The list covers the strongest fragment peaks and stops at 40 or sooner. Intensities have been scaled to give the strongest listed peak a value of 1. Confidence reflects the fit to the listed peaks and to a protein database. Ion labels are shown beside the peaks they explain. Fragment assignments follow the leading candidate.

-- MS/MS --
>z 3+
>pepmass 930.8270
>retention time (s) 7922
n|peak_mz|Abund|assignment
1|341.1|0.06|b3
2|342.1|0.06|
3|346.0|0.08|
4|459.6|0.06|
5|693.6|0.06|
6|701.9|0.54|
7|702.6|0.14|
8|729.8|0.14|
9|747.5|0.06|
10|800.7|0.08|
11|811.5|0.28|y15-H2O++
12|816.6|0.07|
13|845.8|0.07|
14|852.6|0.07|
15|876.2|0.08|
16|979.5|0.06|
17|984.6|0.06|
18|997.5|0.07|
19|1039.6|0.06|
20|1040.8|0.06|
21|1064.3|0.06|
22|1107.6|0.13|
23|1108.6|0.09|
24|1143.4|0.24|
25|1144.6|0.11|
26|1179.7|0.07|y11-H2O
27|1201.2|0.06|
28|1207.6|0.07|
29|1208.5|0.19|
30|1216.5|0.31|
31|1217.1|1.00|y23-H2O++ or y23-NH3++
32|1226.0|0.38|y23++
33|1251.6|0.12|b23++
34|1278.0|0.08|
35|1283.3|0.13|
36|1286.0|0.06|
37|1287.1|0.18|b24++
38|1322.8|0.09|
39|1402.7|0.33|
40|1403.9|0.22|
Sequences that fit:
* LNLPVSSILTLDDIVDFTKSDLTAAE [60%]

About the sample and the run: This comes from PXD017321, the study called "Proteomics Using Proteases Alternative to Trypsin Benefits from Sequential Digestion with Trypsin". The biological source of the sample is Schizosaccharomyces pombe OY26. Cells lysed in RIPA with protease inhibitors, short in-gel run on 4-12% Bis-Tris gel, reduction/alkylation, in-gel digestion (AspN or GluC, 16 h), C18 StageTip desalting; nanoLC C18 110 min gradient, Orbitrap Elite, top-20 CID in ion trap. The sample: strain: oy26; material: whole cell lysate; extract: in-gel digest with GluC. Enzymatic digestion was performed using Glu-C. Fragment spectra were generated by CID and measured on LTQ Orbitrap Elite. Fragments were measured at unit resolution, so match them within 0.5 m/z.